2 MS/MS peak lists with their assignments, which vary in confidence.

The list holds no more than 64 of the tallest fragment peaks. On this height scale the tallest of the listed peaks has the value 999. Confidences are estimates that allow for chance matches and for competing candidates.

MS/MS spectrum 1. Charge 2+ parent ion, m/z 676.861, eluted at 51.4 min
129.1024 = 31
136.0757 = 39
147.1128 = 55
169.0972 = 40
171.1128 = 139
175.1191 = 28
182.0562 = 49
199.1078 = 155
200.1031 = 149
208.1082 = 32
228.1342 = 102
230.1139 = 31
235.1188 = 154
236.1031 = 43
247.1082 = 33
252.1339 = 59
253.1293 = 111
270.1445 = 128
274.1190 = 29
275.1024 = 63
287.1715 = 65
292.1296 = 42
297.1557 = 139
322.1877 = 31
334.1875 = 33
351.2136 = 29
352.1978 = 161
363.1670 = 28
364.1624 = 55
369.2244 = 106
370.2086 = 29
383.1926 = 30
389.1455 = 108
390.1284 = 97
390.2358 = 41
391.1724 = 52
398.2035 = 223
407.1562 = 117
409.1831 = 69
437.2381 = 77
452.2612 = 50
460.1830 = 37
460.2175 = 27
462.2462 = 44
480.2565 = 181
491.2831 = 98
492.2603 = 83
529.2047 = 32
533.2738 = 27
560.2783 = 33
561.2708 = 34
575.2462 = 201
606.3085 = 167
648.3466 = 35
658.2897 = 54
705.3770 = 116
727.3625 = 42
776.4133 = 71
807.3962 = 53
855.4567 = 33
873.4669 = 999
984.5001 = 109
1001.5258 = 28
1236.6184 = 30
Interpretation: VH[Oxidation]VQPAVDTSGVK [75%]
Assignments: y1-H2O = 129.10 | y1 = 147.11 | int PA = 169.10 | int AV = 171.11 | int VQ = 228.13 | b2-H2O = 235.12 | b2 = 253.13 | int QPA = 297.16 | b3-H2O = 334.19 | b3 = 352.20 | int PAVD = 383.19 | y4 = 390.24 | y9²⁺ = 437.24 | a4 = 452.26 | b4-H2O = 462.25 | b4 = 480.26 | y5 = 491.28 | y10-H2O²⁺ = 492.26 | b5-NH3 = 560.28 | y6 = 606.31 | b6 = 648.35 | y7 = 705.38 | y8 = 776.41 | y9-H2O = 855.46 | y9 = 873.47 | y10-NH3 = 984.50 | y10 = 1001.53 | y12-NH3 = 1236.62

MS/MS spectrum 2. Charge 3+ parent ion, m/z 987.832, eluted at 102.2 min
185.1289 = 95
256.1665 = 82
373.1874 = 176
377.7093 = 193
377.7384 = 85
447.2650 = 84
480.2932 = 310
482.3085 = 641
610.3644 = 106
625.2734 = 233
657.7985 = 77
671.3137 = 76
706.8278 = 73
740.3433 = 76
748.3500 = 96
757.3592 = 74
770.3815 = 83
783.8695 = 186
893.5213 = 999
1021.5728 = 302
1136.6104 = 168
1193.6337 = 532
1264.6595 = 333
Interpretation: FGGEH[Oxidation]VPNSPFQVTALAGDQPSVQPPLR [35%]
Assignments: int AL = 185.13 | int ALA = 256.17 | int PFQ = 373.19 | y8²⁺ = 447.27 | y4 = 482.31 | y5 = 610.36 | b6-H2O = 625.27 | int PNSPFQ = 671.31 | b13²⁺ = 706.83 | b7 = 740.34 | b14-H2O²⁺ = 748.35 | b14²⁺ = 757.36 | b15-H2O²⁺ = 783.87 | y8 = 893.52 | y9 = 1021.57 | y10 = 1136.61 | y11 = 1193.63 | y12 = 1264.66

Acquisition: Species: Homo sapiens. The protein sample was treated with trypsin for digestion. Spectra from Q Exactive, fragmentation method HCD.